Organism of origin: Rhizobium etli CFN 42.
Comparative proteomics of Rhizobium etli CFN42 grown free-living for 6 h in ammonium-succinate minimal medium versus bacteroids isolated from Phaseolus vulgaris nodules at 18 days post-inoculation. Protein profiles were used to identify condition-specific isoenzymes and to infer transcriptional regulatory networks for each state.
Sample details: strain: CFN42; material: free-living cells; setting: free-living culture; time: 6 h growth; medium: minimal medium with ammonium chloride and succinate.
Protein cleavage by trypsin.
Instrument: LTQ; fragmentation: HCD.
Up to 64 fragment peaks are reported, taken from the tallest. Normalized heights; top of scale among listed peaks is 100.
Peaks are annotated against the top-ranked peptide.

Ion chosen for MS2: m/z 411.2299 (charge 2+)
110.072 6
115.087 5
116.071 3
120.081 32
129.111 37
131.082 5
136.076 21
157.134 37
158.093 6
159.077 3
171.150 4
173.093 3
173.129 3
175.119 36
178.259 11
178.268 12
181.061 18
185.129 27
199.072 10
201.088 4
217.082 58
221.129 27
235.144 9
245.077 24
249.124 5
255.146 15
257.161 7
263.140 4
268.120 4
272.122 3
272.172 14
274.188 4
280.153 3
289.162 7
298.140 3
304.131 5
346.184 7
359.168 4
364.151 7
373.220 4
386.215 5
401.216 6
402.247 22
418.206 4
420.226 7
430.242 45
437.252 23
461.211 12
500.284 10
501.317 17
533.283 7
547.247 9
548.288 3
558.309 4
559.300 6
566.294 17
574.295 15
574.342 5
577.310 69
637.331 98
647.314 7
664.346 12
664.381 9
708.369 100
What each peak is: 175.119: y1 +R | 274.188: y2 +V | 437.252: y3 +Y | 566.294: y4 +E | 637.331: y5 +A | 708.369: y6 +A | 185.129: b2 +IA | 158.093: y1-NH3 | 257.161: y2-NH3 | 420.226: y3-NH3 | 548.288: y4-H2O | 157.134: a2 | 364.151: internal-AEY | 136.076: imm. Y
Possible sequences:
* IAAEYVR | very high
Modified residues: none | Elemental formula: C37H60N10O11 | Explained intensity: 39% | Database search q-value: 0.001 | From protein: Hypothetical conserved protein (RHE_PC00107, Q2K1F2) | Residues: 78-84 | Species: Rhizobium etli | Neutral mass: 820.445 Da | Order not shown by the fragments: none